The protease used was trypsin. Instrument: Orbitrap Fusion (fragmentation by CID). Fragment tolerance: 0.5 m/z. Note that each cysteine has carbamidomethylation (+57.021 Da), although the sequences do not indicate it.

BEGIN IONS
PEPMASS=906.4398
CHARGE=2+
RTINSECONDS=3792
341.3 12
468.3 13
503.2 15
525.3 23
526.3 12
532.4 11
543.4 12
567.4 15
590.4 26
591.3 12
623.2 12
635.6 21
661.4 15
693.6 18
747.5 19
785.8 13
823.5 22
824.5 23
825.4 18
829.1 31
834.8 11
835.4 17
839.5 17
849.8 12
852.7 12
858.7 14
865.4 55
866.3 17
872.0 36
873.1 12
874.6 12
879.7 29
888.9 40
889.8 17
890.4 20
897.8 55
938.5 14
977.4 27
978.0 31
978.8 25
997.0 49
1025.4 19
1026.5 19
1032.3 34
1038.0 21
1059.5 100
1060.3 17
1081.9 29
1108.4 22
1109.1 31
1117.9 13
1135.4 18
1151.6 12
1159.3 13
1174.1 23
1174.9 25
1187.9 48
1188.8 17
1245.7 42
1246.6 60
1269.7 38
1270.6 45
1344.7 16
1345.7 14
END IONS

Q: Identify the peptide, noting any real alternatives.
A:
#1 QLADDPFSNYASLNEK [0.99]

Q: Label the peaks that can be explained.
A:
503.2 y(4)
525.3 b(5)-18
543.4 b(5)
590.4 y(5)
591.3 y(5) M+1
623.2 b(6)-17
635.6 y(11)(2+)
661.4 y(6)
824.5 y(7)
874.6 b(8)
897.8 parent-18(2+)
938.5 y(8)
1025.4 y(9)
1151.6 b(10)
1269.7 y(11)